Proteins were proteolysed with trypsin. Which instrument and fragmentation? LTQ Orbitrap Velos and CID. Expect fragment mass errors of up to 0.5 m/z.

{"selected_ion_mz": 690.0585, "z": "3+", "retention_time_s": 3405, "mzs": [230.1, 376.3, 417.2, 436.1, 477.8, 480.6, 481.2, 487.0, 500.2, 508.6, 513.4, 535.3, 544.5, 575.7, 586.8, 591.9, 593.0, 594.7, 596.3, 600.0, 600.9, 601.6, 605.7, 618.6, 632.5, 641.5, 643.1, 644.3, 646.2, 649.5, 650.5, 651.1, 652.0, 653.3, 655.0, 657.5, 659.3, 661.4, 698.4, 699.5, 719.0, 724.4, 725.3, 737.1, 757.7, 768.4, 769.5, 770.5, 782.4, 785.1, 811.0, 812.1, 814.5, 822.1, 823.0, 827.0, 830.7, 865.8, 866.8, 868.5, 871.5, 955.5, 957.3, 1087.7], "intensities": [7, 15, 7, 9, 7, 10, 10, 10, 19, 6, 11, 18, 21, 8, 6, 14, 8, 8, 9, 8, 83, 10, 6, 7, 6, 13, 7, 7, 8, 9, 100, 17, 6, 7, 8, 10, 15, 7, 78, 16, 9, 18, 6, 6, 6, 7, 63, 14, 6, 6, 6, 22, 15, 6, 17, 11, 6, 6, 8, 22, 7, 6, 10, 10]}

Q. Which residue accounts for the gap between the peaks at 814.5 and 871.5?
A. Subtraction gives 57.0, which matches the residue mass of glycine (G) (57.0).

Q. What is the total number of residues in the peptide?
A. Number of residues: 18.

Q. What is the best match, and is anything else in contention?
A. (+229.16)-ALVTAEGTDLVAPALNQR
Chance of being right: 0.99

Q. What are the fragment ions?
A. 417.2 (y3), 698.4 (y6), 769.5 (y7), 868.5 (y8), 513.4 (b3), 814.5 (b6), 871.5 (b7), 487.0 (b8++), 1087.7 (b9), 544.5 (b9++), 600.9 (b10++), 650.5 (b11++), 719.0 (y14-H2O++), 535.3 (b9-H2O++), 591.9 (b10-H2O++), 641.5 (b11-H2O++), 657.5 (a5), 699.5 (y6 M+1), 770.5 (y7 M+1)

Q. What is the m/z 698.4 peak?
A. m/z 698.4 represents y6, namely the last 6 residues (PALNQR), charge 1+.

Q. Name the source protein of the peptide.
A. Uncharacterized protein (PECAL_3P16510, A0A8J2SRM6), residues 50 to 67 (other genes whose proteins hold it: 1).

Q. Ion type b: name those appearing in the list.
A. b3, b6, b7, b8, b9, b10 and b11.

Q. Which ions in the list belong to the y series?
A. y3, y6, y7 and y8.